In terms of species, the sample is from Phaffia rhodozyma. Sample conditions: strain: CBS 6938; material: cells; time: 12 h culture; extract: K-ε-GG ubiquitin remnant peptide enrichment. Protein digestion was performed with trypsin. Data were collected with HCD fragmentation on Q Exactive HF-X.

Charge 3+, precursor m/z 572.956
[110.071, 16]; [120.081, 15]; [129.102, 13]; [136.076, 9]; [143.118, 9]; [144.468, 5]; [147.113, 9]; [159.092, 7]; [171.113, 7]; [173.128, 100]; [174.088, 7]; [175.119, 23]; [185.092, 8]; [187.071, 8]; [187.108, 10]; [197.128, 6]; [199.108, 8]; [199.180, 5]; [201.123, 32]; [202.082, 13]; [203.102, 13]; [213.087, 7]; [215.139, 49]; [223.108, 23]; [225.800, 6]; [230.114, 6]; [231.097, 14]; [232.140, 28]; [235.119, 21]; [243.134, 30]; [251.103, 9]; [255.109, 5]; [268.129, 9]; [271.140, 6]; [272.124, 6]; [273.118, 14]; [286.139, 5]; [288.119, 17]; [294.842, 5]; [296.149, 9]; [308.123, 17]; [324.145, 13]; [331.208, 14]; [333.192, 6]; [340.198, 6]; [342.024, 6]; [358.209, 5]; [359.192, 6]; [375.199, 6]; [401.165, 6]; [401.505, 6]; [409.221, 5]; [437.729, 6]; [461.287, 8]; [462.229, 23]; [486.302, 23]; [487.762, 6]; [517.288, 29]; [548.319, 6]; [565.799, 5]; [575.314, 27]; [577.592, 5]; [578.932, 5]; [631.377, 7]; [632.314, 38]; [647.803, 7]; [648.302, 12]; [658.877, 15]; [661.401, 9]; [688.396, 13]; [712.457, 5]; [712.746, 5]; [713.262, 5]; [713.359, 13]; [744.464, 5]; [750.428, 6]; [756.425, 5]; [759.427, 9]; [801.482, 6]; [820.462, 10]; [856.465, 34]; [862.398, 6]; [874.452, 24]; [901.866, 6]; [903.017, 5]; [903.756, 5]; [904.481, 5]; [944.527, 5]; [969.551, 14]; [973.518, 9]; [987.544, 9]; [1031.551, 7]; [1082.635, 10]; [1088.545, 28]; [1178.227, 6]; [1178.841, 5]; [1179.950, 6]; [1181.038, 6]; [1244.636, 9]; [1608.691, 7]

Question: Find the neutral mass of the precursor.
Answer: Result 1715.846 Da; calc: (m/z − 1.00728) × 3.

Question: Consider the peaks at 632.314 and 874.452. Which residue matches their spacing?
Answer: Observed 242.138, residue mass 242.138, matched to lysine (K) with a diglycine remnant of ubiquitin.

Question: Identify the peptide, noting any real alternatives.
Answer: LETEGVDVK(gg)DWVGR
P(correct): 0.99
Other candidates: none

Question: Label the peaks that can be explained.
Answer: 215.139 -> a2, 632.314 -> y5, 243.134 -> b2, 517.288 -> y4, 232.140 -> y2, 1088.545 -> y8, 874.452 -> y6, 175.119 -> y1, 288.119 -> TEG internal, 331.208 -> y3, 973.518 -> y7, 1244.636 -> y10, 268.129 -> EGV-H2O internal, 159.092 -> imm(W), 272.124 -> GVD internal, 437.729 -> y6++, 401.165 -> EGVD internal, 286.139 -> EGV internal

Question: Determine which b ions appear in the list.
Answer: b2.

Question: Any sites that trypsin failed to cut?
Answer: Missed cleavages: none.